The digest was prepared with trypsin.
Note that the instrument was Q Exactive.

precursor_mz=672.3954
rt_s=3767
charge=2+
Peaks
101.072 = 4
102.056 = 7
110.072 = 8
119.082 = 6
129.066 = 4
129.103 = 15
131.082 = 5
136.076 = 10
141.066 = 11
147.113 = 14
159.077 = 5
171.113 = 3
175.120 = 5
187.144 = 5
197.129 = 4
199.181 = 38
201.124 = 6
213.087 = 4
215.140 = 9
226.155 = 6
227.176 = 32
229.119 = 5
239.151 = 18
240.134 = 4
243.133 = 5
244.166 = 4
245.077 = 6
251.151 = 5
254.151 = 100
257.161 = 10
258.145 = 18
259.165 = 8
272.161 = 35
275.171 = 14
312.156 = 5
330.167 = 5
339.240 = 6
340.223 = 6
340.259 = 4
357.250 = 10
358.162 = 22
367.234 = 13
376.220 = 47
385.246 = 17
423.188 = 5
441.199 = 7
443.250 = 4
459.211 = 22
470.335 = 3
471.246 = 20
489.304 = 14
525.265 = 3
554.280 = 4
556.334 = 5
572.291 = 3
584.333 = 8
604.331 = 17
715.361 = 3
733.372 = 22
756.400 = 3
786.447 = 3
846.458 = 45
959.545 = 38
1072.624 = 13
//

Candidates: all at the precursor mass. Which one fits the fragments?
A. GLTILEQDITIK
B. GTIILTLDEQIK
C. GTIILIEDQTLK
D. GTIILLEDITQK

Final answer: D, GTIILLEDITQK. Compare the matched b and y ions: 7 for A, 7 for B, 10 for C and 12 for D.

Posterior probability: 99%
Ions assigned: 101.072 is imm(Q), 102.056 is imm(E), 129.103 is y1-H2O, 131.082 is a2, 141.066 is b2-H2O, 147.113 is y1, 159.077 is b2, 187.144 is int. TI-CO, 197.129 is int. TI-H2O, 199.181 is int. II-CO, 201.124 is int. DI-CO, 215.140 is int. TI, 227.176 is int. II, 229.119 is int. DI, 243.133 is int. LE, 244.166 is a3, 245.077 is int. ED, 254.151 is b3-H2O, 257.161 is y2-H2O, 258.145 is y2-NH3, 272.161 is b3, 275.171 is y2, 312.156 is int. DIT-H2O, 330.167 is int. DIT, 340.259 is int. IIL, 357.250 is a4, 358.162 is int. LED, 367.234 is b4-H2O, 376.220 is y3, 385.246 is b4, 459.211 is int. EDIT, 471.246 is int. LLED, 489.304 is y4, 604.331 is y5, 715.361 is y6-H2O, 733.372 is y6, 846.458 is y7, 959.545 is y8, 1072.624 is y9